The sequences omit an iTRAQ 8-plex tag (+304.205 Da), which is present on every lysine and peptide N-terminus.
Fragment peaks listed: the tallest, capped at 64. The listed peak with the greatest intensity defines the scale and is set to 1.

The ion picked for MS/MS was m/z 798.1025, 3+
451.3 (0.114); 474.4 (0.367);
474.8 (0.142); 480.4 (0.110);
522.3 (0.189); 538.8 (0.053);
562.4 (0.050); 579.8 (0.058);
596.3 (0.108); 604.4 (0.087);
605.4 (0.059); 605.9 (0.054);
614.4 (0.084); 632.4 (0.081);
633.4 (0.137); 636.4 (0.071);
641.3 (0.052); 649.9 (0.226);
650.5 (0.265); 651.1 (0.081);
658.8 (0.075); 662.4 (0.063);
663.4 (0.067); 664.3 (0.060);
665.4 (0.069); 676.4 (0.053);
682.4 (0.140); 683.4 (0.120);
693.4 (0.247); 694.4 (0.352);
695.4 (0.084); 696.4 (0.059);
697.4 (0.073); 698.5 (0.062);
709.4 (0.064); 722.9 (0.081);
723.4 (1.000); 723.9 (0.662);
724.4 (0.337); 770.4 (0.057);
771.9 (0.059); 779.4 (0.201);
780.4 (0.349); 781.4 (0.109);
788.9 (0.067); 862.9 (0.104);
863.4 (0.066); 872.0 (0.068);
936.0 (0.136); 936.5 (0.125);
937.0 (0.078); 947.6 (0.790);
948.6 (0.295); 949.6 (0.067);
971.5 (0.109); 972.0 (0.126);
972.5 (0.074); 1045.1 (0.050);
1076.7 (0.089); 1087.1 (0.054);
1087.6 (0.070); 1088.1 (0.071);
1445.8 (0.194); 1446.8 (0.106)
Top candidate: MHILEETSAEPSLQAK
Estimated confidence: fairly high
Mods: only the fixed ones | Monoisotopic mass: 2391.2929 Da | Precursor mass error: -3.0 ppm | Backbone bonds with an ion: 7 of 15 | Neutral mass: 2391.286 Da | Order taken from the database: M1-T7, S8-A9, S12-L13
Ion assignments: y1 = 451.3; y6++ = 474.4; y2 = 522.3; y7++ = 538.8; b7++ = 579.8; b8-H2O++ = 614.4; y3-H2O = 632.4; y3-NH3 = 633.4; b9-H2O++ = 649.9; y3 = 650.5; b9++ = 658.8; b10++ = 723.4; b11++ = 771.9; b13-H2O++ = 862.9; b13++ = 872.0; b14++ = 936.0; y6 = 947.6; y6 M+1 = 948.6; b15++ = 972.0; y7 = 1076.7; b10 = 1445.8; b10 M+1 = 1446.8

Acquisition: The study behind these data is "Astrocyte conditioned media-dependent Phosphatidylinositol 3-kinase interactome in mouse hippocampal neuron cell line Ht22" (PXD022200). Sampled organism(s): Mus musculus. The enzyme used for digestion was trypsin. Note that the data were acquired on Orbitrap Fusion with CID fragmentation. MS2 resolution: low (0.5 m/z tolerance).